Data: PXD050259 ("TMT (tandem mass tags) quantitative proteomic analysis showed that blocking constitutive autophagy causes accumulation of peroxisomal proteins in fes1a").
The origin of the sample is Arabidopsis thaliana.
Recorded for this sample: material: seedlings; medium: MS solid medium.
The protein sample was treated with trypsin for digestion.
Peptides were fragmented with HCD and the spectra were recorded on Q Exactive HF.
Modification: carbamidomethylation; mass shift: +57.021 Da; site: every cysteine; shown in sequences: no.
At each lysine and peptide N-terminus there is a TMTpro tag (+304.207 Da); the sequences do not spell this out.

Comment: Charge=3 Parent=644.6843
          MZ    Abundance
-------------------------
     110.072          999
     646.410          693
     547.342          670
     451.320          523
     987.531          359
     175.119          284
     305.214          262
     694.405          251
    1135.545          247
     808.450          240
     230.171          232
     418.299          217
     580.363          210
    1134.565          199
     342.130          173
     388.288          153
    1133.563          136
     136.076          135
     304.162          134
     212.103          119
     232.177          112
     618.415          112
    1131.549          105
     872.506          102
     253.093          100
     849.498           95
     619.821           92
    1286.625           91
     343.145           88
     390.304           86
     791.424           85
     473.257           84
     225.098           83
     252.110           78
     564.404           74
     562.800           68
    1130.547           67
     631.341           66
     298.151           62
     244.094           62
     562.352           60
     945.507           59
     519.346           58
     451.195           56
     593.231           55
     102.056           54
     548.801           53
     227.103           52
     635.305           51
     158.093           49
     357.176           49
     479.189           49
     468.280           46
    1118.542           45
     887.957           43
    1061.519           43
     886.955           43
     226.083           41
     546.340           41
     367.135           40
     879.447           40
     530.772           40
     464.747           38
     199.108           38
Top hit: LEVPEDHNNEK
Assignment confidence: 99%
Modified residues: only the fixed ones | Formula: C71[13C]14H136N18[15N]4O28 | Share of listed intensity explained: 69% | Source protein: 17.6 kDa class II heat shock protein (HSP17.6, P29830) | Species: Arabidopsis thaliana | Measured neutral mass: 1931.031 Da | Peptide ends: one end was not made by the enzyme | Order not fixed by the main ion series: P4-E5
Peaks accounted for: [(451.320, "y1"), (580.363, "y2"), (694.405, "y3"), (808.450, "y4"), (945.507, "y5"), (473.257, "y5^2+"), (530.772, "y6^2+"), (1286.625, "y8"), (418.299, "b1"), (547.342, "b2"), (646.410, "b3"), (872.506, "b5"), (987.531, "b6"), (562.800, "b7^2+"), (619.821, "b8^2+"), (562.352, "y2-H2O"), (791.424, "y4-NH3"), (464.747, "y5-NH3^2+"), (635.305, "y8-NH3^2+"), (390.304, "a1"), (519.346, "a2"), (618.415, "a3"), (199.108, "int. PE-CO"), (225.098, "int. DH-CO"), (226.083, "int. NE-H2O"), (227.103, "int. PE"), (244.094, "int. NE"), (252.110, "int. HN"), (253.093, "int. DH"), (342.130, "int. PED"), (367.135, "int. DHN"), (479.189, "int. PEDH"), (593.231, "int. PEDHN"), (102.056, "imm E"), (110.072, "imm H"), (305.214, "tag ion")]